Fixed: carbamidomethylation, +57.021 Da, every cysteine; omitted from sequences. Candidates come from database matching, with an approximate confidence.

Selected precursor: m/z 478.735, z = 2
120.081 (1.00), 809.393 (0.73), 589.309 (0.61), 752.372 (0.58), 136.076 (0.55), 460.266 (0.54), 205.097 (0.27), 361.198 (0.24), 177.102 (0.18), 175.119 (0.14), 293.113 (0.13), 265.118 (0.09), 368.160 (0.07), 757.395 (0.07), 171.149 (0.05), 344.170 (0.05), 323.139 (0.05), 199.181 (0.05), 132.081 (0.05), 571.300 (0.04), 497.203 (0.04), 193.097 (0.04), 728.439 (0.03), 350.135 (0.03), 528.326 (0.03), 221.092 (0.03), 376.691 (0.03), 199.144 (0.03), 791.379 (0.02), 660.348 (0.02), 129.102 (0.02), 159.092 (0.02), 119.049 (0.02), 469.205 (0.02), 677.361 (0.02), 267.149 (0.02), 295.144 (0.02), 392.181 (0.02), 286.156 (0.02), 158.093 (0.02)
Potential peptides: {"FGYEVWR": "99%"}
Modified residues: none | Chemical formula: C47H61N11O11 | Calculated mass: 955.4552 Da | Bond coverage: 6 of 6 | Precursor neutral mass: 955.455 Da
Labelled peaks: 175.119 y1, 361.198 y2, 460.266 y3, 589.309 y4, 752.372 y5, 376.691 y5^2, 809.393 y6, 205.097 b2, 368.160 b3, 497.203 b4, 158.093 y1-17, 344.170 y2-17, 571.300 y4-18, 286.156 y4-18^2, 791.379 y6-18, 177.102 a2, 469.205 a4, 193.097 internal-GY-28, 221.092 internal-GY, 265.118 internal-YE-28, 293.113 internal-YE, 350.135 internal-GYE, 392.181 internal-YEV, 120.081 Imm-F, 136.076 Imm-Y, 159.092 Imm-W

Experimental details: The sample was obtained from Homo sapiens. Fragmented by HCD.